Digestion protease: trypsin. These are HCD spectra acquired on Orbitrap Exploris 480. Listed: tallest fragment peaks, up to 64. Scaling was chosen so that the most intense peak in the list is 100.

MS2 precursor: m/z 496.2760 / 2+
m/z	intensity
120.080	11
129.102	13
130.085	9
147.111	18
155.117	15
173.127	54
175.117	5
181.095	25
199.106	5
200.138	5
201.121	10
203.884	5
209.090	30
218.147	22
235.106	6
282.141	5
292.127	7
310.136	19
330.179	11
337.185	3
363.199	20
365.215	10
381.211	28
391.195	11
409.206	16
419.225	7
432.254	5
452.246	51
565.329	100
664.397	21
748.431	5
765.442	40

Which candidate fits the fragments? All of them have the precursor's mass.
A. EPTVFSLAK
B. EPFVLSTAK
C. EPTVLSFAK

Chosen: C (EPTVLSFAK). Matched b and y fragment ions: 5 for A, 3 for B and 7 for C.

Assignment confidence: almost certain
Assignments: immonium F = 120.08, y1-18 = 129.10, y1-17 = 130.09, y1 = 147.11, a2 = 199.11, y2-18 = 200.14, y2-17 = 201.12, b2-18 = 209.09, y2 = 218.15, int. SF = 235.11, b3-18 = 310.14, y3 = 365.22, b4-18 = 409.21, int. LSFA = 419.23, y4 = 452.25, y5 = 565.33, y6 = 664.40, y7 = 765.44